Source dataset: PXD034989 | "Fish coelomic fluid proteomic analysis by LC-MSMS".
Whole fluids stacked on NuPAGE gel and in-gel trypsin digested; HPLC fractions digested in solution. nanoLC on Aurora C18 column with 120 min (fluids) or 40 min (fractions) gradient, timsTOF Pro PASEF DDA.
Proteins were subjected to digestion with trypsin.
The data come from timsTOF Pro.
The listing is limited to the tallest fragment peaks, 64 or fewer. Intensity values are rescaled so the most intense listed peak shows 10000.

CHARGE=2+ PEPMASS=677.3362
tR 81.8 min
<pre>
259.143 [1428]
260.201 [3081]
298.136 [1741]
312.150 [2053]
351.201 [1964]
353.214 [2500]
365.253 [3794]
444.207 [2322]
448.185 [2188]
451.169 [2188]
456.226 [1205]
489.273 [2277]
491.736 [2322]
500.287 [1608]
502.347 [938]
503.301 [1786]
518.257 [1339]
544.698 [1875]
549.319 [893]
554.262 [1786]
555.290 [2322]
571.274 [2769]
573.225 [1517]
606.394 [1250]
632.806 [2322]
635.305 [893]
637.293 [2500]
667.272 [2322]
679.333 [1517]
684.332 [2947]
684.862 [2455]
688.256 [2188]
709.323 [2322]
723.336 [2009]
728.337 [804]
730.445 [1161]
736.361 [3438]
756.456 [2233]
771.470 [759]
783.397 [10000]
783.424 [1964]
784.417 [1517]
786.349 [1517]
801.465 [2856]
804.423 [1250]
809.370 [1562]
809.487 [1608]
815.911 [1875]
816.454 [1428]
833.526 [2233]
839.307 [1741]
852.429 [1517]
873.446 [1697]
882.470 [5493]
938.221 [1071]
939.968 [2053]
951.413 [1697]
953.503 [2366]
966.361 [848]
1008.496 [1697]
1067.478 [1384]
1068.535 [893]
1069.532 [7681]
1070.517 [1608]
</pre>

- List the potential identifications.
  DAVDAVVEGFGFK, 0.99

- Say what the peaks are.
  {"y3": 351.201, "y5": 555.290, "b6": 571.274, "y6": 684.332, "y7": 783.397, "y8": 882.470, "y9": 953.503, "y10": 1068.535}